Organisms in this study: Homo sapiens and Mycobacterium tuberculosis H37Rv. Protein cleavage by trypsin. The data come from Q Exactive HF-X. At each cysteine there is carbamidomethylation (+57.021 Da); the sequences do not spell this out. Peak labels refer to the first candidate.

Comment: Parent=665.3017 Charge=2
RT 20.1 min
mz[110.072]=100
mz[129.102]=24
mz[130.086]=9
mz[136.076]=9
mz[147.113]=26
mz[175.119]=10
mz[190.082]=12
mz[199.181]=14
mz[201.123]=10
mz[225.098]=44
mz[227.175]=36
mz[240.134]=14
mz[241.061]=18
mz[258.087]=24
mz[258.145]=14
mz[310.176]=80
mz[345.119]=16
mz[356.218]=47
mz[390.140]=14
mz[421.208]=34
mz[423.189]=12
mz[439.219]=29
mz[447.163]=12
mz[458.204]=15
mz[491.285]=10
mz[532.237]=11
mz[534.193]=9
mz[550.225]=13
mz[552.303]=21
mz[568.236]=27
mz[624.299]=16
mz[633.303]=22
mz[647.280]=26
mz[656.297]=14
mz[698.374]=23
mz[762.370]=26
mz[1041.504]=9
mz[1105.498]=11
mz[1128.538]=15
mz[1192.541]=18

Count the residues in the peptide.
Number of residues: 11.

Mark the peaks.
y1 +K 147.113; y3 +M(+15.99)E 423.189; y6 +PIE 762.370; y9 +IDD 1105.498; y10 +S 1192.541; b2 +HS 225.098; b5 +IDD 568.236; y1-H2O 129.102; y1-NH3 130.086; y2-H2O 258.145; y6-CH4SO 698.374; y9-CH4SO 1041.504; y10-CH4SO 1128.538; b5-H2O 550.225; b6-H2O 647.280; prec-CH4SO²⁺ 633.303; prec-H2O²⁺ 656.297; immonium H 110.072

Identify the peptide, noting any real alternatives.
HSIDDPIEM(+15.99)EK (prob. 99%)

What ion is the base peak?
m/z 110.072 corresponds to immonium H, i.e. the immonium ion of histidine.

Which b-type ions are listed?
b2 and b5.

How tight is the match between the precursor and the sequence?
Computed m/z 665.3032, giving -2.2 ppm error.

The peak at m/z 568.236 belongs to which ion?
Identity of m/z 568.236: b5 - the first 5 residues (HSIDD), charge 1+.